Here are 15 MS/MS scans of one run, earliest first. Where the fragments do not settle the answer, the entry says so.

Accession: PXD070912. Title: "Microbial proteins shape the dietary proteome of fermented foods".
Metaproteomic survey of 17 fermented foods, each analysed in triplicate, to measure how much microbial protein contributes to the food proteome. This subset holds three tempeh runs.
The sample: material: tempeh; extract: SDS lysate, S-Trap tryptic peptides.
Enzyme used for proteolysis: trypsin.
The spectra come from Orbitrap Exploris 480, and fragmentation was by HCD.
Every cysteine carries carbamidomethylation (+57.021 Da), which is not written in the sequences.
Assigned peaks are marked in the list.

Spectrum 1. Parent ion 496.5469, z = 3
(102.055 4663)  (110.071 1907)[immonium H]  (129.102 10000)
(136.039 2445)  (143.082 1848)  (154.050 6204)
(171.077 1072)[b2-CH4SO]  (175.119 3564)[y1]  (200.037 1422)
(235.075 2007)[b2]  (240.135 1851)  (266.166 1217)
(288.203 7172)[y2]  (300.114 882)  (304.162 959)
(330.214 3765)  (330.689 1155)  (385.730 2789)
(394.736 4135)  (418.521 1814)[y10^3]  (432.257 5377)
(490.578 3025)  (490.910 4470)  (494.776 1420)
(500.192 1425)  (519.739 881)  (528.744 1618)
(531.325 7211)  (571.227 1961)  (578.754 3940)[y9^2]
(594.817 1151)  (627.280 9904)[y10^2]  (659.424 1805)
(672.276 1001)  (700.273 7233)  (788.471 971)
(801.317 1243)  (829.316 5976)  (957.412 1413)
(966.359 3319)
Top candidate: SM(+15.99)PPQCHCADIR, probability 0.65

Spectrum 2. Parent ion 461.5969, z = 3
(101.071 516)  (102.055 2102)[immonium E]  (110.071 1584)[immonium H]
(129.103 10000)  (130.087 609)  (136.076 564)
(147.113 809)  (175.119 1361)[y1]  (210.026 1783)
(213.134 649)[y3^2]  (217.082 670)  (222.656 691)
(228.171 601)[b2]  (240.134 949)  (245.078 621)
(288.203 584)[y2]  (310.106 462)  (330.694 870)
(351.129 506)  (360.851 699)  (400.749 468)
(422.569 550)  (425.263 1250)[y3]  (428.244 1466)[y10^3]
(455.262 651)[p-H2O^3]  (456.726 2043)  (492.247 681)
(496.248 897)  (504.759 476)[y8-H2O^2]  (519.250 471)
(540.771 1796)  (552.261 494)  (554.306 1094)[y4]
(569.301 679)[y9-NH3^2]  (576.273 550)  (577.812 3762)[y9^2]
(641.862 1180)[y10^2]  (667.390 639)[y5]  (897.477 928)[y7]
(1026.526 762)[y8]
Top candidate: VKKETELEHLR as its M+1 isotope, probability 0.90
Explained intensity: 42%
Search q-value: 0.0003

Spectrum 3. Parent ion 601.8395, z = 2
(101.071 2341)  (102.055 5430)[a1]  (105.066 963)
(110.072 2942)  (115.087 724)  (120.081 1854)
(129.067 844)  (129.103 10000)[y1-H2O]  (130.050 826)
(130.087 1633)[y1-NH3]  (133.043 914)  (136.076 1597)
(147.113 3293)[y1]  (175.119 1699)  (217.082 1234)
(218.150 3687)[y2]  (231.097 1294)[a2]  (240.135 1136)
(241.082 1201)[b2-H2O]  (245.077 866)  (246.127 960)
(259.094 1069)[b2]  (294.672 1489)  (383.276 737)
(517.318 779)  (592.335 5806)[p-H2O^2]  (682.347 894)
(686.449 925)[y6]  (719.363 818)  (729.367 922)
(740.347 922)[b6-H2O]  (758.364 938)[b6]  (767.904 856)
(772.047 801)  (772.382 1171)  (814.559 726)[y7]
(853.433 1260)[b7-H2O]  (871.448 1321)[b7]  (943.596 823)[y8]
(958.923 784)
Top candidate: EEEKEILIAK as its M+1 isotope, probability 0.99
Explained intensity: 59%
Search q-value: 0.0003

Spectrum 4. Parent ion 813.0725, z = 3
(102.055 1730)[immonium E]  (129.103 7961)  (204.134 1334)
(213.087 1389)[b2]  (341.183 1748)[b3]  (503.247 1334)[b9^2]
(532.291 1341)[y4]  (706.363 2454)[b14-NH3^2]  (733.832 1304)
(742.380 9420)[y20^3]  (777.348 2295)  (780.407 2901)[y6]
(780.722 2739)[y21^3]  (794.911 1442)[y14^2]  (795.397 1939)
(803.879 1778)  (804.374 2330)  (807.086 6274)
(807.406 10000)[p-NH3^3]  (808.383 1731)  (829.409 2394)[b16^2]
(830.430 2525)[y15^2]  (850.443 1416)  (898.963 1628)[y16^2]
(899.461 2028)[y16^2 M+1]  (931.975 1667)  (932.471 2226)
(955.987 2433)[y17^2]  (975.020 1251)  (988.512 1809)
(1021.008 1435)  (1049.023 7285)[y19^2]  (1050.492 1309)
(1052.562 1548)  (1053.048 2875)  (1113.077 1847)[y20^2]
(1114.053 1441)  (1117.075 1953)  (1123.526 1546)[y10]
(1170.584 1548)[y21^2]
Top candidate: PDKGENHARPVLGGNDTFPYPR, probability 0.99
Explained intensity: 57%
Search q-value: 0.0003

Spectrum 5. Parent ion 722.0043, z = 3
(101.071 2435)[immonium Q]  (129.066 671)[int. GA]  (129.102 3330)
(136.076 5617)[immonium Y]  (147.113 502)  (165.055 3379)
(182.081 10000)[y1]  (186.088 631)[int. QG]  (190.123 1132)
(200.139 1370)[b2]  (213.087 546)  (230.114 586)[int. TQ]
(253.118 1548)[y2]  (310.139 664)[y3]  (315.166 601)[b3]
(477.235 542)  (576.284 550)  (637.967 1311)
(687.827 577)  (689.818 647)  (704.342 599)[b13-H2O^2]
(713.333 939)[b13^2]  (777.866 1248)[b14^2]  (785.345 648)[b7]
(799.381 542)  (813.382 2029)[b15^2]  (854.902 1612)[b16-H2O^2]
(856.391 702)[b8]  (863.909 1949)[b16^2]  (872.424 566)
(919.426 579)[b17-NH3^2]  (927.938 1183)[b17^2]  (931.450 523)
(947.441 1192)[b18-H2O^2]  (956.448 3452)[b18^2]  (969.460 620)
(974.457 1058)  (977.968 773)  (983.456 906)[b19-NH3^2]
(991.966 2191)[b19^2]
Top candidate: AKDYGSYAQGRIN(+0.98)EATQGAY, probability 0.70; alternatively AKDYGSYAQ(+0.98)GRINEATQGAY, probability 0.25

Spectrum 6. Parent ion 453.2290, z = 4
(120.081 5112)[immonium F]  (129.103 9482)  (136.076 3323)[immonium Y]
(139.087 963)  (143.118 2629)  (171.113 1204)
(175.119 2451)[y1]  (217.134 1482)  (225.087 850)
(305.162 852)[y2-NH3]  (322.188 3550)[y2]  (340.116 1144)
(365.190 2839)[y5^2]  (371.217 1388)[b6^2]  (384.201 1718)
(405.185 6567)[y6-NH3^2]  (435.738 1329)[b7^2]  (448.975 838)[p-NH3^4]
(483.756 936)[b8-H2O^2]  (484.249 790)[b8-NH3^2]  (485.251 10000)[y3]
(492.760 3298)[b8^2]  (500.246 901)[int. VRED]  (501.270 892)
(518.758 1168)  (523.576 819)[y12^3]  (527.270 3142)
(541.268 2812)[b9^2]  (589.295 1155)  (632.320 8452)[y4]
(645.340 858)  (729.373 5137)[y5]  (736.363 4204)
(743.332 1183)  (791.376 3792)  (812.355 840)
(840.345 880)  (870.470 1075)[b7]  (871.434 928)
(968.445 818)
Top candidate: LKVREDENN(-17.03)PFYFR, probability 0.55; alternatively LKVREDEN(-17.03)NPFYFR, probability 0.15

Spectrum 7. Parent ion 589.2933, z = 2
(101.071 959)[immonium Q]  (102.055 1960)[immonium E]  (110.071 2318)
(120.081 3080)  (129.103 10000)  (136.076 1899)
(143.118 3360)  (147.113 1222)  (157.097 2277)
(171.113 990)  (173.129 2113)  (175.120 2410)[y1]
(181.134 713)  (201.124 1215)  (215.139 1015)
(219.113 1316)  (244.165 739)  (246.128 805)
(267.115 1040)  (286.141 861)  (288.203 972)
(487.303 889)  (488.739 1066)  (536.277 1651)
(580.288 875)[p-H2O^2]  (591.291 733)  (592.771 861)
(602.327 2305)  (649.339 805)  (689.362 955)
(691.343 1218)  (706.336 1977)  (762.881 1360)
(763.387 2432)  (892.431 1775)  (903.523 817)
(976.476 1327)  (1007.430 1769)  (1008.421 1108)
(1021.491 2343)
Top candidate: KM(+15.99)QEVQGWR, probability 0.45; alternatively DEDKVLM(+15.99)SPK, probability 0.10

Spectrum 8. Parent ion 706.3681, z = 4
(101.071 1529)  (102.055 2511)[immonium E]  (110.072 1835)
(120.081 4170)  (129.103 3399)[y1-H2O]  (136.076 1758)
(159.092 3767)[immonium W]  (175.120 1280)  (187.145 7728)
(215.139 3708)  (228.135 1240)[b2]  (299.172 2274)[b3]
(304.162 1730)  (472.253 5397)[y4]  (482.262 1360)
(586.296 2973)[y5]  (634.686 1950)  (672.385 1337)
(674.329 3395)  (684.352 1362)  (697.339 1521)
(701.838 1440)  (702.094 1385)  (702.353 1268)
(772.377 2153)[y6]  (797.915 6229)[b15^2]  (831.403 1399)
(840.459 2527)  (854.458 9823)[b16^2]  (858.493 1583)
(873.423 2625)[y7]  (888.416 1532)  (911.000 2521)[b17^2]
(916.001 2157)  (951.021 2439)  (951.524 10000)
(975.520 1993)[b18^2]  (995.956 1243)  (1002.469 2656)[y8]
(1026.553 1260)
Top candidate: LNALKPDNRIESEGGLIETWNPNNK, probability 0.90
Explained intensity: 44%
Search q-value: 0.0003

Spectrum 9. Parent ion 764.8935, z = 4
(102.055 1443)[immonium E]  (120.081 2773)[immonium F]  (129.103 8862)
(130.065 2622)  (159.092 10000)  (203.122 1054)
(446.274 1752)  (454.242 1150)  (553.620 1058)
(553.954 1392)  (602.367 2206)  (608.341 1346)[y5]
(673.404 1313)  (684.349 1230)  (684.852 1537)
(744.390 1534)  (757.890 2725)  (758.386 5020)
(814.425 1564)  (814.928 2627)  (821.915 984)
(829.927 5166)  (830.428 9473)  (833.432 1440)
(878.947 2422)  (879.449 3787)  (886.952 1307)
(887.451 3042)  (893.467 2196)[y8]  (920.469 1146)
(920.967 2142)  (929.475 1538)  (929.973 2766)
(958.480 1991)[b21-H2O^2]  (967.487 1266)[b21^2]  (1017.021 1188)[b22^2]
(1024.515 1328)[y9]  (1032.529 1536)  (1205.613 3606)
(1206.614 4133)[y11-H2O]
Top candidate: GAAPGHANTLGRPGVNFGGTTVMGVEPLHEL, probability 0.60

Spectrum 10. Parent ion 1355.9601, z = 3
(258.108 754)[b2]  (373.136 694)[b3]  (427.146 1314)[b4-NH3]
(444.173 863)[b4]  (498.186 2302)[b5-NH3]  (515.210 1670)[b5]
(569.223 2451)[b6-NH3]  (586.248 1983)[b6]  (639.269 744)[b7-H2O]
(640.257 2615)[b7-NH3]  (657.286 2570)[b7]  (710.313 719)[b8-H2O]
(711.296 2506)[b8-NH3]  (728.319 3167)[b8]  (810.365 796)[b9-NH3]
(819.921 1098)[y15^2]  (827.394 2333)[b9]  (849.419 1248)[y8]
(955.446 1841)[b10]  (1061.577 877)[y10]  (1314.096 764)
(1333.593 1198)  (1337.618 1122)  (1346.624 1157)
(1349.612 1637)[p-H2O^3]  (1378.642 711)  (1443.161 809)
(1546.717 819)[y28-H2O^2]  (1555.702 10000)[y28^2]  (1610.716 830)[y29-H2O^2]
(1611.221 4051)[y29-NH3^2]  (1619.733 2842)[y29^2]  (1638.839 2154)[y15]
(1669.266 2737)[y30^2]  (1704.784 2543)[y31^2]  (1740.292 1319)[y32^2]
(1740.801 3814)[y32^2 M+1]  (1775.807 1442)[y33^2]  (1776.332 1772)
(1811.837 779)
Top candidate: QEDAAAAAVQPEEEEEVDETGVEPHDIDLVMTQAGVSR as its M+1 isotope, probability 0.90
Explained intensity: 89%
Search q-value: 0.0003

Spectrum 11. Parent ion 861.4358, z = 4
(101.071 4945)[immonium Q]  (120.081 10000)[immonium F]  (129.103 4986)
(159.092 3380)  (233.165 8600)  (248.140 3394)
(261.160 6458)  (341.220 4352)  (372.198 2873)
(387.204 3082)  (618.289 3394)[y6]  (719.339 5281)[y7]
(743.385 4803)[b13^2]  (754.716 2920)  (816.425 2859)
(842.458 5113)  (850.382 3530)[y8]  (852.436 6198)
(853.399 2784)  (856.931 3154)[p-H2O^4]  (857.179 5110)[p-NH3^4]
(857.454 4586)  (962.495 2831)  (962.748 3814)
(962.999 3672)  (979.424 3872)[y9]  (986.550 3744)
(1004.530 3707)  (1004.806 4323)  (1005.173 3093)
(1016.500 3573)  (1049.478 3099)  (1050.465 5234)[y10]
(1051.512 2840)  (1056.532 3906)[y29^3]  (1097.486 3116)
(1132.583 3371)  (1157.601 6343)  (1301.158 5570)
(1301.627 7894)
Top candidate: KFGVTDFVNPKDHNKPVQEVIAEMTN(+0.98)GGVDR, probability 0.40

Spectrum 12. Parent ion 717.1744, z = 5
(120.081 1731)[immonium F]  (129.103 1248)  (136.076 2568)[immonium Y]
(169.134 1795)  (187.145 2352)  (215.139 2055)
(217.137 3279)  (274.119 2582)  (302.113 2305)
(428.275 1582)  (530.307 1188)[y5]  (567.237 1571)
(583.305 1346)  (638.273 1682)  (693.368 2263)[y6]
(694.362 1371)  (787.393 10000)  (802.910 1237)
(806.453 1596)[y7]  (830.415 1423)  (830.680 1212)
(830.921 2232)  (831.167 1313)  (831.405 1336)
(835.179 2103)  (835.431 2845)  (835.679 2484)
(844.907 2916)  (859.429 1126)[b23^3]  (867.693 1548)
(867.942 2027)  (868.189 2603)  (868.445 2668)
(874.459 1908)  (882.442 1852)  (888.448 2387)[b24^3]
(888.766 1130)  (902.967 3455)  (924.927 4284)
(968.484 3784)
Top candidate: LSAQYGSLRKN(-17.03)AM(+15.99)FVPHYTLNANSIIYALNGR, probability 0.10; alternatively LSAQYGSLRKNAM(+15.99)FVPHYTLN(-17.03)ANSIIYALNGR, probability 0.10; alternatively LSAQYGSLRKNAM(+15.99)FVPHYTLNAN(-17.03)SIIYALNGR, probability 0.10

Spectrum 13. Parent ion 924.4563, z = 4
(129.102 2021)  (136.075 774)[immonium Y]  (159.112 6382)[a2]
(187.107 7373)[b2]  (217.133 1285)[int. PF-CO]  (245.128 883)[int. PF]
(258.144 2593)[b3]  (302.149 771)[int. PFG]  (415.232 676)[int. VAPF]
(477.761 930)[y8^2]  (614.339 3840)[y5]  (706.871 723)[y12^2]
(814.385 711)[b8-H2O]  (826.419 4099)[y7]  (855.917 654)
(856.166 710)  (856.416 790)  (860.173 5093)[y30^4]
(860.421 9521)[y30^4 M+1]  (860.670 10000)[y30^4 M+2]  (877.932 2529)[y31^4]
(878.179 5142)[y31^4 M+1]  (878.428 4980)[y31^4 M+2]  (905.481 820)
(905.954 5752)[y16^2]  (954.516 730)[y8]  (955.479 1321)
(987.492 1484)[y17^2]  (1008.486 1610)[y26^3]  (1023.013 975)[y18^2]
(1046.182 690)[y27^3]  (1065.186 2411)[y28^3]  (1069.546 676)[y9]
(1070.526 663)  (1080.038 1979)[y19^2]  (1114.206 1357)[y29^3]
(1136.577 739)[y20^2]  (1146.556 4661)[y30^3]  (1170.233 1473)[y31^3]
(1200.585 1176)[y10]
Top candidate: SVAPFGLCFNSN(+0.98)KINAYPSVDLVMDKPN(+0.98)GPVWR, probability 0.40; alternatively SVAPFGLCFN(+0.98)SNKINAYPSVDLVMDKPN(+0.98)GPVWR, probability 0.40; alternatively SVAPFGLCFNSNKINAYPSVDLVMDKPN(+0.98)GPVWR as its M+1 isotope, probability 0.10

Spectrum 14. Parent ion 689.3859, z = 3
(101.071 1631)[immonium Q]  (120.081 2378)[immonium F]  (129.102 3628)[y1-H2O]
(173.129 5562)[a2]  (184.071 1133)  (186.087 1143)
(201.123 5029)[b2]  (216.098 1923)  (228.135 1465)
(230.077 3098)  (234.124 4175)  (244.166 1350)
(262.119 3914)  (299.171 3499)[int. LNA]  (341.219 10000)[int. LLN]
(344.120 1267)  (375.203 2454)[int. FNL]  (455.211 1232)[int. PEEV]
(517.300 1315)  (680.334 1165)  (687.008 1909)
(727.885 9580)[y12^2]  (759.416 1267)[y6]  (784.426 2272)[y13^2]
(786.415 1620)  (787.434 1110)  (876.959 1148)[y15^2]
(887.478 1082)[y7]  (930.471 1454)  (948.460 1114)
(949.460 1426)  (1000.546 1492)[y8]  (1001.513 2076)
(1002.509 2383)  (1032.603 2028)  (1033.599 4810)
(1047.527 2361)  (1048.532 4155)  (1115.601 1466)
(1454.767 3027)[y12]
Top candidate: SLLNALPEEVIQHTFNLK, probability 0.90
Explained intensity: 53%
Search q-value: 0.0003

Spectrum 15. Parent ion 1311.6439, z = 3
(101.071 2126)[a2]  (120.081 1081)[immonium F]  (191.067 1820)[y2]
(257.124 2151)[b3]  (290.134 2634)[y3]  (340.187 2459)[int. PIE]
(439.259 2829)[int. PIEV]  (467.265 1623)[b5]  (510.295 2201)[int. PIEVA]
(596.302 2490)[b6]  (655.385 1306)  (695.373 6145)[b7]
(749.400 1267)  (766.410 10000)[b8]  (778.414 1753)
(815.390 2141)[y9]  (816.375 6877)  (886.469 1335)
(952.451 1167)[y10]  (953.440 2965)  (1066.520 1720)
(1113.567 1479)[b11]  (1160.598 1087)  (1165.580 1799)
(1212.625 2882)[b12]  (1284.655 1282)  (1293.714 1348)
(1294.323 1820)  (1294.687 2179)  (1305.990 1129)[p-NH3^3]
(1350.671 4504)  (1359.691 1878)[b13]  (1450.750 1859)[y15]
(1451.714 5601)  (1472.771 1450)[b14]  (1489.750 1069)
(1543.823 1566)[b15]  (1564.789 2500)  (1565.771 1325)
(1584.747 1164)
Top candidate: AGQPIEVAPSYVFLASNQCSSYITGQVLHPNGGTVVN(+0.98)G, probability 0.85
Explained intensity: 55%
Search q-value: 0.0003